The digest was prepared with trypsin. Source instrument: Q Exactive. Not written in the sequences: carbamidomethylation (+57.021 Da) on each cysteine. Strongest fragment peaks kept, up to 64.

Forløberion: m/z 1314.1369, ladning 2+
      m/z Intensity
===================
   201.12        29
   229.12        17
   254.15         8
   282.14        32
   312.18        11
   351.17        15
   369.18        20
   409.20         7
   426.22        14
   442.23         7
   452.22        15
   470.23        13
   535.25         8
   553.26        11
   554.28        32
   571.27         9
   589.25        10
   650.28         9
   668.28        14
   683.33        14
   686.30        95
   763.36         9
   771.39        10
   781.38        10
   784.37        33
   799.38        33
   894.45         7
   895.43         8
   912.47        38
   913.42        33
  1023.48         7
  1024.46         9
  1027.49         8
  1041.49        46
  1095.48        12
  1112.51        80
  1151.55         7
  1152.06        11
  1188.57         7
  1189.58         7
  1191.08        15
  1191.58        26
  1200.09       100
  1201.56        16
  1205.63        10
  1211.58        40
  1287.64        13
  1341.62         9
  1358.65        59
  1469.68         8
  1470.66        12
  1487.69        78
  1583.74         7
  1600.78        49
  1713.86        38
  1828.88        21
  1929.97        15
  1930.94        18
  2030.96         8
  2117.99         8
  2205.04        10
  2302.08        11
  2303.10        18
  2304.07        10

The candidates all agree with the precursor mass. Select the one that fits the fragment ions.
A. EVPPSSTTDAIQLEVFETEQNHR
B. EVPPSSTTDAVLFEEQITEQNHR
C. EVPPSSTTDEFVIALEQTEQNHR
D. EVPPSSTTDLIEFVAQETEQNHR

Final answer: D, EVPPSSTTDLIEFVAQETEQNHR. Looking at matched b and y ions, we get 16 for A, 15 for B, 16 for C and 23 for D.

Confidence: very high
Fragment matches: {"a2": 201.12, "b2": 229.12, "int PPS": 282.14, "y2": 312.18, "int PPSS": 369.18, "y3-NH3": 409.20, "y3": 426.22, "int PPSST": 470.23, "y4": 554.28, "int PPSSTT": 571.27, "y5": 683.33, "a8": 771.39, "b8-H2O": 781.38, "y6": 784.37, "b8": 799.38, "y7": 913.42, "y8-NH3": 1024.46, "b10": 1027.49, "y8": 1041.49, "y9-NH3": 1095.48, "y9": 1112.51, "y20(2+)": 1151.55, "y20(2+) M+1": 1152.06, "y21-H2O(2+)": 1191.08, "y21-NH3(2+)": 1191.58, "y21(2+)": 1200.09, "y10": 1211.58, "y11-NH3": 1341.62, "y11": 1358.65, "y12-H2O": 1469.68, "y12-NH3": 1470.66, "y12": 1487.69, "y13-NH3": 1583.74, "y13": 1600.78, "y14": 1713.86, "y15": 1828.88, "y17": 2030.96, "y18": 2117.99, "y19": 2205.04, "y20": 2302.08}